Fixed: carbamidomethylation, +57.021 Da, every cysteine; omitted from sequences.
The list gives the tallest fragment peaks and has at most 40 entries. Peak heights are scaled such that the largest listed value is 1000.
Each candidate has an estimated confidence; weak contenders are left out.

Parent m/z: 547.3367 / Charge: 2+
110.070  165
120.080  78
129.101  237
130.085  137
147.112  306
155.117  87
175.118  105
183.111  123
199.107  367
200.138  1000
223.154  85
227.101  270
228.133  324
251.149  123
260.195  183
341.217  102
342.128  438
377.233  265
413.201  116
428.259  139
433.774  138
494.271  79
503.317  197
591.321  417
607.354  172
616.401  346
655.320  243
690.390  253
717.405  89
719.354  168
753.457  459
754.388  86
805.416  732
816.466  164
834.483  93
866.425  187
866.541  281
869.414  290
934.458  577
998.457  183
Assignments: imm. H = 110.070, y1-H2O+ = 129.101, y1-NH3+ = 130.085, y1+ = 147.112, a2+ = 200.138, internal-LH-CO = 223.154, b2+ = 228.133, internal-LH = 251.149, y2+ = 260.195, b3+ = 341.217, y7++ = 377.233, y8++ = 433.774, y5+ = 503.317, y6+ = 616.401, b7-H2O+ = 717.405, y7+ = 753.457, b8-H2O+ = 816.466, b8+ = 834.483, y8+ = 866.541
Plausible peptides:
1. NLLHLGSVLK, 99%
PTMs: none
Monoisotopic mass: 1092.6655 Da
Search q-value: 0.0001
Source protein: DUF983 domain-containing protein (Fjoh_4454, A5FBF9)
Species: Flavobacterium johnsoniae

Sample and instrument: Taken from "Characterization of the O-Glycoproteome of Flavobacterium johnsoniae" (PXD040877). The sample derives from Flavobacterium johnsoniae UW101. Conditions of this sample: strain: UW101; material: soluble fraction; extract: SDS-PAGE gel bands, trypsin digest. The sample was digested using trypsin. The peptides were measured on Orbitrap Fusion Lumos.